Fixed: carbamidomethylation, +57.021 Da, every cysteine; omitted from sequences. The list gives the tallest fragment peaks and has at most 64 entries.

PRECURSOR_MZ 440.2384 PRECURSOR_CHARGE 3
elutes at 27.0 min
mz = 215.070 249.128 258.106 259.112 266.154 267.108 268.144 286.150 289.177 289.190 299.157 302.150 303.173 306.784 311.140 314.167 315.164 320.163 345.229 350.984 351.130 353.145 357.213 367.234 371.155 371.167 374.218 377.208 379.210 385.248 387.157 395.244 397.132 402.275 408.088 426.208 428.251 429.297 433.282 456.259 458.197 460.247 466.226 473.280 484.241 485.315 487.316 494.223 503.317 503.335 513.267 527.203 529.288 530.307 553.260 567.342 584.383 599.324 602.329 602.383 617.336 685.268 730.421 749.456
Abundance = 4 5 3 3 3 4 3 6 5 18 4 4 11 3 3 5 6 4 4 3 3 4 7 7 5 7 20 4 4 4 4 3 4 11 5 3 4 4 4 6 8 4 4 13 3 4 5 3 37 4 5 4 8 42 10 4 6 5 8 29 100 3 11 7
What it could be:
#1 AETSSLISGVAQR (prob. 99%)
Mods: none
Molecular formula: C54H95N17O21
Monoisotopic mass: 1317.6888 Da
Precursor mass error: +3.4 ppm
Share of listed intensity explained: 44%
Bond coverage: 6 of 12
Source protein: ATP synthase subunit delta (atpH, Q57B85)
Protein positions: 2-14
Annotated peaks:
  303.173 y2
  374.218 y3
  473.280 y4
  530.307 y5
  617.336 y6
  730.421 y7
  286.150 y2-NH3
  456.259 y4-NH3
  599.324 y6-H2O
  371.155 b4-H2O
  458.197 b5-H2O
  315.164 int. SGVA
  357.213 int. ISGV
Probably mixed in: EFVTLAAK, charge 2, m/z 439.75; its peaks: y3 289.190, y5 503.317, y6 602.383, y7 749.456

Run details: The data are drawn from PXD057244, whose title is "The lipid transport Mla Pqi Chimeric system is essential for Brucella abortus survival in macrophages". Sample origin: Brucella abortus. The digesting enzyme was trypsin. Measured on timsTOF Pro.